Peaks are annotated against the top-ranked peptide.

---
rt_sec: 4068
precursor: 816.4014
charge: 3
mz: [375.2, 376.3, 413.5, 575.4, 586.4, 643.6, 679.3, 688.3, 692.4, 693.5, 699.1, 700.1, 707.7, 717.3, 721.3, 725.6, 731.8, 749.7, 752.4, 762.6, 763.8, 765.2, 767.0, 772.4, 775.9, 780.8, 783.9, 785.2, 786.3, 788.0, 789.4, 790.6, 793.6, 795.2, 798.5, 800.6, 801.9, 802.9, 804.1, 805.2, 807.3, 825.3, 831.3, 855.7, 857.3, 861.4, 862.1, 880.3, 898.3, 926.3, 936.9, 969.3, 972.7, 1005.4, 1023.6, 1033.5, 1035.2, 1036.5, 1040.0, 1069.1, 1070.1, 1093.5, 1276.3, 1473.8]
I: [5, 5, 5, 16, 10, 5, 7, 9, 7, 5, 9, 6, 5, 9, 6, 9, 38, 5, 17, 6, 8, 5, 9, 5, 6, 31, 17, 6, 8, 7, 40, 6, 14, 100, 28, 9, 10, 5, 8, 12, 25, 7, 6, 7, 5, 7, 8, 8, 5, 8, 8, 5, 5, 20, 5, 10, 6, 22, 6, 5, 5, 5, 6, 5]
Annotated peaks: 375.2 (y3 +ISR) | 575.4 (y5 +AE) | 688.3 (y6 +L) | 825.3 (y7 +H) | 926.3 (y8 +T) | 586.4 (y10(2+) +MN) | 831.3 (b5) | 1033.5 (b7 +SD) | 880.3 (b13(2+)) | 936.9 (b14(2+) +L) | 1093.5 (b17(2+) +AEI) | 807.3 (y7-H2O) | 699.1 (y12-H2O(2+)) | 752.4 (b11-H2O(2+)) | 1005.4 (a7)
Top hit: (tmt)-QM(ox)VQVSDQDMNTHLAEISR
Certainty: 0.99
Other possibilities: none
PTMs: a TMT 6/10/11-plex tag on the N-terminus and oxidation on M2
Monoisotopic mass: 2446.1783 Da
Matched intensity: 23%
Bond coverage: 9 of 18

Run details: Organism(s): Homo sapiens. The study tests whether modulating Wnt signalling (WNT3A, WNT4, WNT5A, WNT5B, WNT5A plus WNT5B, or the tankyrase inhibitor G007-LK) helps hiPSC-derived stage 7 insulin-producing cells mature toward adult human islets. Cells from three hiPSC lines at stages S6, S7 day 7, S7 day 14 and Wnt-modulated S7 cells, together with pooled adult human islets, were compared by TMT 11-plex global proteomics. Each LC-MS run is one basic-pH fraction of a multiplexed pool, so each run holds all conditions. The sample: run type: fraction series; material: hiPSC-derived pancreatic endocrine cells and adult pancreatic islets (mixed in TMT pool); extract: basic pH reversed-phase peptide fraction. Proteins were cut into peptides with trypsin. Spectra from Orbitrap Fusion, fragmentation method CID. MS2 resolution: low (0.5 m/z tolerance).